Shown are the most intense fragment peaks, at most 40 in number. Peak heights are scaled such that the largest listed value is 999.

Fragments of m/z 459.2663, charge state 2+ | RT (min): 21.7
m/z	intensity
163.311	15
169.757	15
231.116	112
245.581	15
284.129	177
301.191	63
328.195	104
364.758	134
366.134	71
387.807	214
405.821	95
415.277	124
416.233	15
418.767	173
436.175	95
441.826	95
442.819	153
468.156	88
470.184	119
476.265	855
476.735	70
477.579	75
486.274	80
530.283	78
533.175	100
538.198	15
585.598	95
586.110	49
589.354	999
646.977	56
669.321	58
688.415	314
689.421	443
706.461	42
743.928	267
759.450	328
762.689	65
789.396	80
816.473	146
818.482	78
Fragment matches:
- 476.265: y4
- 589.354: y5
- 688.415: y6
- 759.450: y7
- 816.473: y8
- 328.195: y3-17
Top hit: TGAVIMAVR (99%)
Molecular formula: C39H72N12O11S | Theoretical neutral mass: 916.5164 Da | Precursor mass error: +1.8 ppm | Bond coverage: 5 of 8 | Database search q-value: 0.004 | Precursor neutral mass: 916.518 Da | Order not shown by the fragments: M6-R9

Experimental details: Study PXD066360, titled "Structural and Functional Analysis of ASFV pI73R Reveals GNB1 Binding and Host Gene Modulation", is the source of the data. Sample species: Sus scrofa domesticus. Recorded for this sample: strain: WSL (wild boar lung cell line); material: cells; genotype: overexpression of ASFV pI73R-GFP. The peptides result from digestion with trypsin. Instrument of acquisition: timsTOF Pro.